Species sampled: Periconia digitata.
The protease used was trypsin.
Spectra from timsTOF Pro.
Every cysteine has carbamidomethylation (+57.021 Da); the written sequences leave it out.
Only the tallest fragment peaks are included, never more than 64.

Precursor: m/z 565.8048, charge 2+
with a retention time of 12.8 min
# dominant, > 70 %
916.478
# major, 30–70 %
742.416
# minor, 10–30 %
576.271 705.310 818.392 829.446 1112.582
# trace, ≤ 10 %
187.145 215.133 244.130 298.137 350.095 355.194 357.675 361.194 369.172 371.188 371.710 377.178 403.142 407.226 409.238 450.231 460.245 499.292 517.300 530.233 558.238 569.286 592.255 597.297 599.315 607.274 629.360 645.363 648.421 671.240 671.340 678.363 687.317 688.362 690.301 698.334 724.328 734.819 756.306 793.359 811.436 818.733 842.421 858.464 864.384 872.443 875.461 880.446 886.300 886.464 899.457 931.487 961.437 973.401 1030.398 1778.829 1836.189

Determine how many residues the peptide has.
It contains 11 residues.

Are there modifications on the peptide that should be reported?
None.

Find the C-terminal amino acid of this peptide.
Arginine (R).

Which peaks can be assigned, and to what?
mz,ion
517.300,y5+
645.363,y6+
742.416,y7+
371.710,y7++
829.446,y8+
916.478,y9+
499.292,y5-H2O+
811.436,y8-H2O+
899.457,y9-NH3+
450.231,y9-NH3++
371.188,b4-H2O+
187.145,a2+

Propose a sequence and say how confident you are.
1. TISSPQGATIR (0.99)

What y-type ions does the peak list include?
y5, y6, y7, y8 and y9.

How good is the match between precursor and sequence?
With a calculated m/z of 565.8118, the error comes to -12.5 ppm.

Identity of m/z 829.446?
Ion y8+ is the peak at m/z 829.446: the last 8 residues (SPQGATIR), charge 1+.

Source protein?
Carboxypeptidase (PDIGIT_LOCUS4677, A0A9W4UCA2), residues 41 to 51.